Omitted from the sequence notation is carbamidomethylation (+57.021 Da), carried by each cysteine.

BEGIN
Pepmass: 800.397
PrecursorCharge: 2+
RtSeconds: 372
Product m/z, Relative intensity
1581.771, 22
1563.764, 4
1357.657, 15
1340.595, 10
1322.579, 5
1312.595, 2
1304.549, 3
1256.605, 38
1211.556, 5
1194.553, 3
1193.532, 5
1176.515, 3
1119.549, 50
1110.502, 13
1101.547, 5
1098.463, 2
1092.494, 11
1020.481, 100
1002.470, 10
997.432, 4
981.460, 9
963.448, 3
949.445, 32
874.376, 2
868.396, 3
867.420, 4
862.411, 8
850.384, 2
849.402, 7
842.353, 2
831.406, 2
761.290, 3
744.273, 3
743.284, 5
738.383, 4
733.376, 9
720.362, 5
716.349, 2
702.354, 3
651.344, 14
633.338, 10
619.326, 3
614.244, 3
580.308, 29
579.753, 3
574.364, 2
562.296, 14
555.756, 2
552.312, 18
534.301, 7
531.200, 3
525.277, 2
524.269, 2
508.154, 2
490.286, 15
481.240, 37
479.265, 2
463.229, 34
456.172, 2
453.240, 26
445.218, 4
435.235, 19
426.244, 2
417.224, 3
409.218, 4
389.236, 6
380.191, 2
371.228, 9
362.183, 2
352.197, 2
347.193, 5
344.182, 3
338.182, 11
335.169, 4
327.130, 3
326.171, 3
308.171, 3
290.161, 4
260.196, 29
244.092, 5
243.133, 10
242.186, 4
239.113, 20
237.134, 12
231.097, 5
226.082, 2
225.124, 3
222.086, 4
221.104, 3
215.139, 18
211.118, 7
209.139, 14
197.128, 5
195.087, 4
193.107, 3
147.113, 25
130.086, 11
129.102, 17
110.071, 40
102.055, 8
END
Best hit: ELTHVASENETELK
Match confidence: confident
PTMs: none; Chemical formula: C67H110N18O27; Calculated monoisotopic mass: 1598.7788 Da; Bonds covered: 12 of 13; Measured neutral mass: 1598.779 Da; Order not fixed by the main ion series: E1-L2
What each peak is: y1 = 147.113; y2 = 260.196; y3 = 389.236; y4 = 490.286; y5 = 619.326; y6 = 733.376; y7 = 862.411; y8 = 949.445; y9 = 1020.481; y10 = 1119.549; y11 = 1256.605; y12 = 1357.657; b2 = 243.133; b3 = 344.182; b4 = 481.240; b5 = 580.308; b6 = 651.344; b7 = 738.383; b8 = 867.420; b9 = 981.460; b10 = 1110.502; b10²⁺ = 555.756; b11 = 1211.556; b12 = 1340.595; y1-H2O = 129.102; y1-NH3 = 130.086; y2-H2O = 242.186; y3-H2O = 371.228; y6-NH3 = 716.349; y9-H2O = 1002.470; y10-H2O = 1101.547; b2-H2O = 225.124; b3-H2O = 326.171; b4-H2O = 463.229; b5-H2O = 562.296; b6-H2O = 633.338; b7-H2O = 720.362; b8-H2O = 849.402; b9-H2O = 963.448; b10-H2O = 1092.494; b11-H2O = 1193.532; b12-H2O = 1322.579; a1 = 102.055; a2 = 215.139; a5 = 552.312; a12 = 1312.595; int. HV-CO = 209.139; int. TH-CO = 211.118; int. TH-H2O = 221.104; int. EN-H2O = 226.082; int. ET = 231.097; int. HV = 237.134; int. TH = 239.113; int. EN = 244.092; int. HVA = 308.171; int. THV = 338.182; int. LTH = 352.197; int. THVA = 409.218; Imm-H = 110.071

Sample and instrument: Peptides were produced with trypsin as the protease. Data acquired on Orbitrap Fusion Lumos.